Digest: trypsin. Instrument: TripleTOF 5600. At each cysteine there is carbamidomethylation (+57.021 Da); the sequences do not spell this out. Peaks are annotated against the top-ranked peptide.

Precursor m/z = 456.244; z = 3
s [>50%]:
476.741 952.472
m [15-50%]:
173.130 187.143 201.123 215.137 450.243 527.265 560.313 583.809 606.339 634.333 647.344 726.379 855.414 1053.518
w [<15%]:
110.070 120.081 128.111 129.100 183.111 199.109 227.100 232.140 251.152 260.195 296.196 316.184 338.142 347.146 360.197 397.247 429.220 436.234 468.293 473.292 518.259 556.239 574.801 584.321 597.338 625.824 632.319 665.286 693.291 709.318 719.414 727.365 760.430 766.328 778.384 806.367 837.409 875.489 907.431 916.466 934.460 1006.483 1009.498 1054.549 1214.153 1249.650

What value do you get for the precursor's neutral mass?
1365.710 Da, calculated as (m/z − 1.00728) × 3.

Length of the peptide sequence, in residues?
Residue count: 12.

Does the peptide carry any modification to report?
No modifications to list.

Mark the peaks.
260.20 → y2
468.29 → y4
597.34 → y5
726.38 → y6
855.41 → y7
952.47 → y8
476.74 → y8++
1053.52 → y9
527.27 → y9++
583.81 → y10++
634.33 → y11++
201.12 → b2
837.41 → y7-H2O
934.46 → y8-H2O
518.26 → y9-H2O++
574.80 → y10-H2O++
1249.65 → y11-H2O
625.82 → y11-NH3++
183.11 → b2-H2O
296.20 → b3-H2O
397.25 → b4-H2O
173.13 → a2
450.24 → parent-H2O+++
199.11 → internal TP
251.15 → internal HL
110.07 → immonium H

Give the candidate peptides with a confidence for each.
- VTLTPEEEAHLK [confident]